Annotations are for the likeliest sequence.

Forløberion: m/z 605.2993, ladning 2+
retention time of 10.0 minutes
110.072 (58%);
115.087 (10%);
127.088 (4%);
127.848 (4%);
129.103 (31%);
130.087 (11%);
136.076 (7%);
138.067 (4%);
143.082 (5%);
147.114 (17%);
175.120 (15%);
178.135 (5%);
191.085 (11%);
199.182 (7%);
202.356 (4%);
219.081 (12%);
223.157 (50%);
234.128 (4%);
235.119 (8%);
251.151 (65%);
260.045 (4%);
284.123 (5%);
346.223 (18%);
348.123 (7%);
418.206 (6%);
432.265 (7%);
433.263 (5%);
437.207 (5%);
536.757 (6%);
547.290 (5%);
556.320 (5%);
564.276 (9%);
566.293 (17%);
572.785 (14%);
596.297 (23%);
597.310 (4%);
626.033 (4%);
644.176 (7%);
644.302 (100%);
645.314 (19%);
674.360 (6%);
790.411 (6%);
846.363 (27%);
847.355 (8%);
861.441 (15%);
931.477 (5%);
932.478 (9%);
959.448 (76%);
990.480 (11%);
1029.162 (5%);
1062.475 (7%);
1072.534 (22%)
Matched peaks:
mz,ion
175.120,y1
418.206,y3
644.302,y5
846.363,y7
959.448,y8
1072.534,y9
251.151,b2
566.293,b5
346.223,b3-H2O
223.157,a2
596.297,p-H2O^2
110.072,imm. H
Peptide call: HLLSDPENER [almost certain]
Mods: none | Formula: C50H80N16O19 | Calculated monoisotopic mass: 1208.5786 Da | Error: +4.5 ppm | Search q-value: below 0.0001 | Organism: Acididesulfobacillus acetoxydans | Order not fixed by the main ion series: S4-D5, P6-E7, N8-E9

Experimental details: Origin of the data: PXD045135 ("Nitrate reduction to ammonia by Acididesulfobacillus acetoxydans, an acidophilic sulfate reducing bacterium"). The sample is from Acididesulfobacillus acetoxydans. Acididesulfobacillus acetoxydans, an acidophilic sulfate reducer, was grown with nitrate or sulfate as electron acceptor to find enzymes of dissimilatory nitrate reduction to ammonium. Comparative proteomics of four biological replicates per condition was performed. Recorded for this sample: strain: DSM 29876; material: cells; medium: anoxic basal medium with glycerol and yeast extract; time: mid-exponential phase; treatment: sulfate as electron acceptor (20 mM sulfate). Digestion enzyme: trypsin. Measured on Orbitrap Exploris 480 (HCD).